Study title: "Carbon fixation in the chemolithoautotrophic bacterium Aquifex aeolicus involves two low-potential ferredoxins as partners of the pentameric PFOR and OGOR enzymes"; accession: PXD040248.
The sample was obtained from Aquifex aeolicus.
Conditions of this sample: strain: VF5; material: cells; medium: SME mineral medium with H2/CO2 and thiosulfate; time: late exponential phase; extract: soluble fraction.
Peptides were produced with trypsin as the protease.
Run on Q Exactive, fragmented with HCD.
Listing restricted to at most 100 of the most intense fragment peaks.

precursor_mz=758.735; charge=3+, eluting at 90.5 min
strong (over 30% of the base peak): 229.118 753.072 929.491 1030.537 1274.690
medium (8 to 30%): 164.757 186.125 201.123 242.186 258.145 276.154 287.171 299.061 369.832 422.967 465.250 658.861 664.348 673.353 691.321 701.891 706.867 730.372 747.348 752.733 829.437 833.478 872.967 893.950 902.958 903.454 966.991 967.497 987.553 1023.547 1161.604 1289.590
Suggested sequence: EVIKEMVETGKTPSQIVEEK
Est. probability: 90%
Monoisotopic mass: 2273.1825 Da; Explained intensity: 74%; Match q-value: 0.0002; Taxon: Aquifex aeolicus; Measured neutral mass: 2273.183 Da; Order taken from the database: E1-V2, E5-M6, T9-K11, P13-E18, E19-K20
Fragment ions: 186.125 internal GK | 201.123 a2 | 229.118 b2 | 242.186 internal IK | 258.145 y2-H2O | 276.154 y2 | 287.171 internal TGK | 465.250 y8^2 | 658.861 y12^2 | 664.348 b12-H2O^2 | 673.353 b12^2 | 730.372 b6 | 752.733 precursor-H2O^3 | 753.072 precursor-NH3^3 | 829.437 b7 | 893.950 y16-H2O^2 | 902.958 y16^2 | 903.454 y16^2+i | 929.491 y8 | 966.991 y17^2 | 967.497 y17^2+i | 1023.547 y18^2 | 1030.537 y9